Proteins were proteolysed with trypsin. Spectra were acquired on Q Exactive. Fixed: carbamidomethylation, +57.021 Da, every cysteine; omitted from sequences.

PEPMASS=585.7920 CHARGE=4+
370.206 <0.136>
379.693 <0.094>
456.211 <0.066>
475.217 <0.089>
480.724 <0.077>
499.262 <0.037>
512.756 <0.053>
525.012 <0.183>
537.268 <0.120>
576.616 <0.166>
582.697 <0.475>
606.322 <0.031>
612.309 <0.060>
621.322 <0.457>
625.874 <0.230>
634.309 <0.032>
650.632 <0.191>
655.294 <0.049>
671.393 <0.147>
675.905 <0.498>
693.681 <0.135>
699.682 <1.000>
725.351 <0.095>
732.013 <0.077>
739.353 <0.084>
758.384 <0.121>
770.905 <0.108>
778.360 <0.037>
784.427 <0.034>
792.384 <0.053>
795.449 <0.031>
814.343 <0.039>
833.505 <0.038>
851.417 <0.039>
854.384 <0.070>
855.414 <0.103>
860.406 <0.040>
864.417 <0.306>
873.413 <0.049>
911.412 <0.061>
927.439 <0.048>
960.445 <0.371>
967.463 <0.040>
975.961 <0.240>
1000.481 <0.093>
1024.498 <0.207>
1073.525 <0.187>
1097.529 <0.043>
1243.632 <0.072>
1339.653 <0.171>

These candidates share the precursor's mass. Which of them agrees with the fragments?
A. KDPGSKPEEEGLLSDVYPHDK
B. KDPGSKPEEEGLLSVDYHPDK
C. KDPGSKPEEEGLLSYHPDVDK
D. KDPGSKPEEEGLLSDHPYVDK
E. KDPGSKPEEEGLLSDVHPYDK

Candidate D. Matched b and y ions by option: 16 for A, 14 for B, 14 for C, 18 for D and 16 for E.

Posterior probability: 0.99
Annotated peaks:
m/z 621.32: y5
m/z 758.38: y6
m/z 379.69: y6++
m/z 873.41: y7
m/z 960.45: y8
m/z 480.72: y8++
m/z 1073.53: y9
m/z 537.27: y9++
m/z 1243.63: y11
m/z 864.42: y15++
m/z 576.62: y15+++
m/z 1000.48: y18++
m/z 699.68: y19+++
m/z 525.01: y19++++
m/z 1097.53: b10
m/z 634.31: b12++
m/z 860.41: b16++
m/z 693.68: b19+++
m/z 732.01: b20+++
m/z 855.41: y7-H2O
m/z 725.35: b14-H2O++
m/z 851.42: b16-H2O++
m/z 370.21: int. PGSK
m/z 475.22: int. PYVD
m/z 655.29: int. PEEEGL